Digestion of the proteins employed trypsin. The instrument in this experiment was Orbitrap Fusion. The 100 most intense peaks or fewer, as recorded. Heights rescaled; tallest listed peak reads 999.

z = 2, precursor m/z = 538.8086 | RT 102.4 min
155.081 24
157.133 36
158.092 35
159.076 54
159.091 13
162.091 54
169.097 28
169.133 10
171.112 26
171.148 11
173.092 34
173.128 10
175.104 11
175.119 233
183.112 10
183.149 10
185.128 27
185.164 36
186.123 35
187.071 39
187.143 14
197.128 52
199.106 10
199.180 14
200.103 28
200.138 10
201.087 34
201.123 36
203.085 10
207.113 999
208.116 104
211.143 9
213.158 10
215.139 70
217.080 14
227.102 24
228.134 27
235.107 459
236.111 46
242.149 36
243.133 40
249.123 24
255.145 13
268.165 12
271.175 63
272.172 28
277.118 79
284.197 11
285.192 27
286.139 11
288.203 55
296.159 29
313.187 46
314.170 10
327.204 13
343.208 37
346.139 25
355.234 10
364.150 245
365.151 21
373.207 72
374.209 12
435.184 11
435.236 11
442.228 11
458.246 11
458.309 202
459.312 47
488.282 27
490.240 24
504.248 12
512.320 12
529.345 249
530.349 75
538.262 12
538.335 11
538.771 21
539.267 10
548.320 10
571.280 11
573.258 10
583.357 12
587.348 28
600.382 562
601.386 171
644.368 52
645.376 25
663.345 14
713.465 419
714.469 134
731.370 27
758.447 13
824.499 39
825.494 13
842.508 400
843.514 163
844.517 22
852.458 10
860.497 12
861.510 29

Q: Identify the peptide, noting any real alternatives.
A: SFEIAAGILR (very strong, 99%)

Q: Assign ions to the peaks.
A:
- 157.133: int. IA-CO
- 158.092: y1-NH3
- 171.112: int. GI
- 175.119: y1
- 185.128: int. IA
- 200.103: int. AAG
- 207.113: a2
- 208.116: a2 M+1
- 215.139: int. EI-CO
- 235.107: b2
- 236.111: b2 M+1
- 242.149: int. AGI
- 243.133: int. EI
- 249.123: int. FE-CO
- 271.175: y2-NH3
- 277.118: int. FE
- 284.197: int. GIL
- 288.203: y2
- 296.159: int. EIA-H2O
- 313.187: int. IAAG
- 314.170: int. EIA
- 346.139: b3-H2O
- 355.234: int. AGIL
- 364.150: b3
- 365.151: b3 M+1
- 458.309: y4
- 459.312: y4 M+1
- 512.320: y5-NH3
- 529.345: y5
- 530.349: y5 M+1
- 583.357: y6-NH3
- 600.382: y6
- 601.386: y6 M+1
- 713.465: y7
- 714.469: y7 M+1
- 824.499: y8-H2O
- 842.508: y8
- 843.514: y8 M+1
- 844.517: y8 M+2